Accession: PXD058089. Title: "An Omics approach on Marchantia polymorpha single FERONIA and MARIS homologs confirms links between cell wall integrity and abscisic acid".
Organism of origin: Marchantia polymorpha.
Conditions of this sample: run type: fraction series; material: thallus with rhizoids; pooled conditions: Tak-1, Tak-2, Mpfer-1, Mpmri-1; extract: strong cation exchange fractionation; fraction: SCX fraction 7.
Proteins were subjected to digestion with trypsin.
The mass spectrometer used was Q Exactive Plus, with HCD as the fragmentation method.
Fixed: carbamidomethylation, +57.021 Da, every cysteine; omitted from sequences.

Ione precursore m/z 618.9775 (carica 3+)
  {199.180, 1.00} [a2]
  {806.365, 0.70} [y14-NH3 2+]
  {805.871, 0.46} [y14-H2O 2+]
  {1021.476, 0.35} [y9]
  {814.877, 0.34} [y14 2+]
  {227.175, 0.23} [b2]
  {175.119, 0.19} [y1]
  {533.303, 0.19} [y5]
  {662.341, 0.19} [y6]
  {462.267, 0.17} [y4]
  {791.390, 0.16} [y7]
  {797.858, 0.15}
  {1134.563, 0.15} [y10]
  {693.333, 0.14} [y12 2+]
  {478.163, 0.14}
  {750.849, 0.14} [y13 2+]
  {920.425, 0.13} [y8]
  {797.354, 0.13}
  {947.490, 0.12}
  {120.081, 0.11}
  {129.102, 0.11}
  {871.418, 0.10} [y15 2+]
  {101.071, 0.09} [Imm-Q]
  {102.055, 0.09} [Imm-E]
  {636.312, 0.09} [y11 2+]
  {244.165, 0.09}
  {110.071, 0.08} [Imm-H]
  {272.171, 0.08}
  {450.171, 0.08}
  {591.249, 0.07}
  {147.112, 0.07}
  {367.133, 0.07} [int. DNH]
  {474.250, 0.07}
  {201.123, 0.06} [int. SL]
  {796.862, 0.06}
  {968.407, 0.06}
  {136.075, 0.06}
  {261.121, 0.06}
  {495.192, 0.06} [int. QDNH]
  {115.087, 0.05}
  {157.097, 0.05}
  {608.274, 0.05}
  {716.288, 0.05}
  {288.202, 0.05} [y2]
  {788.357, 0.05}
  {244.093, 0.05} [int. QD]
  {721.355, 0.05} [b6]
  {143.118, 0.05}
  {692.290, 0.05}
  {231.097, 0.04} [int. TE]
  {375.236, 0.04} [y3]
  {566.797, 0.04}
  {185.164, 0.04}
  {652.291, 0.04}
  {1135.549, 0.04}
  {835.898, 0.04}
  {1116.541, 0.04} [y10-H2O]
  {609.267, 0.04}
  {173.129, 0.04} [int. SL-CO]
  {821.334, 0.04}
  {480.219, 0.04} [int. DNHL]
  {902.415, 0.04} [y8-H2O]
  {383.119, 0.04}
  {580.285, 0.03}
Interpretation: LIQDNHLTEEEASSLR
Match probability: 0.99
Lower-ranked matches: none
Calculated monoisotopic mass: 1853.9119 Da; Bonds covered: 15 of 15; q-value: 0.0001